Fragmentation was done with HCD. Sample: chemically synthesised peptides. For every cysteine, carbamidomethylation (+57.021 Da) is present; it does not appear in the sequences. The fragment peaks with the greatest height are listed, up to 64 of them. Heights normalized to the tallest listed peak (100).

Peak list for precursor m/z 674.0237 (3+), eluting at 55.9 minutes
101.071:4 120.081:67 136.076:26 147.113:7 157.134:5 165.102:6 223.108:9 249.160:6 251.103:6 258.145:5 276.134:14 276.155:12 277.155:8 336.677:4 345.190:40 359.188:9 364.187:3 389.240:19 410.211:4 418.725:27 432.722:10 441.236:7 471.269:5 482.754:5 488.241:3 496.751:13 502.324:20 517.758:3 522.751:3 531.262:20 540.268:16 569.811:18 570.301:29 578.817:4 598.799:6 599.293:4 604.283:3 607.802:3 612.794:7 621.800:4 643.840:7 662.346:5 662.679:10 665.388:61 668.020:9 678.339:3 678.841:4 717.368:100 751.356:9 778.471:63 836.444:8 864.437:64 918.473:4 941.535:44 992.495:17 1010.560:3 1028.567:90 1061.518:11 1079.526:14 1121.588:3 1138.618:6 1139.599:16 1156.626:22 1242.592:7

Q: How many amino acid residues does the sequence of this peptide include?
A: 16 residues long.

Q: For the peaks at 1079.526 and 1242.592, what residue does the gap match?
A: The gap is 163.066, which matches tyrosine (Y), residue mass 163.063.

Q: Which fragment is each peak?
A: 147.113 is y1 +K, 276.155 is y2 +E, 389.240 is y3 +L, 502.324 is y4 +L, 665.388 is y5 +Y, 778.471 is y6 +L, 941.535 is y7 +Y, 471.269 is y7^2+, 1028.567 is y8 +S, 1156.626 is y9 +Q, 578.817 is y9^2+, 918.473 is y14^2+, 570.301 is b5, 717.368 is b6 +F, 359.188 is b6^2+, 864.437 is b7 +F, 432.722 is b7^2+, 992.495 is b8 +Q, 496.751 is b8^2+, 1079.526 is b9 +S, 540.268 is b9^2+, 1242.592 is b10 +Y, 621.800 is b10^2+, 678.339 is b11^2+ +L, 258.145 is y2-H2O, 1010.560 is y8-H2O, 1138.618 is y9-H2O, 1139.599 is y9-NH3, 569.811 is y9-H2O^2+, 643.840 is y10-NH3^2+, 488.241 is b8-NH3^2+, 1061.518 is b9-H2O, 531.262 is b9-H2O^2+, 612.794 is b10-H2O^2+, 751.356 is b12-NH3^2+, 157.134 is a2, 836.444 is a7, 668.020 is precursor-H2O^3+, 223.108 is int. SY-CO, 249.160 is int. YL-CO, 251.103 is int. SY, 276.134 is int. FQ, 277.155 is int. YL, 364.187 is int. SYL, 101.071 is immonium Q, 120.081 is immonium F, 136.076 is immonium Y, 678.841 is b11^2+ M+1

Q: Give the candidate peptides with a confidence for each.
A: {"AIRNDFFQSYLYLLEK": 0.99}

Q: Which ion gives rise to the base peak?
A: mz=717.368; ion=b6; description=the first 6 residues (AIRNDF), charge 1+

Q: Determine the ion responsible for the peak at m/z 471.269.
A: m/z 471.269 represents y7^2+, namely the last 7 residues (YLYLLEK), charge 2+.

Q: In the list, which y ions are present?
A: y1, y2, y3, y4, y5, y6, y7, y8, y9 and y14.

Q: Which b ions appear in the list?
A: b5, b6, b7, b8, b9, b10 and b11.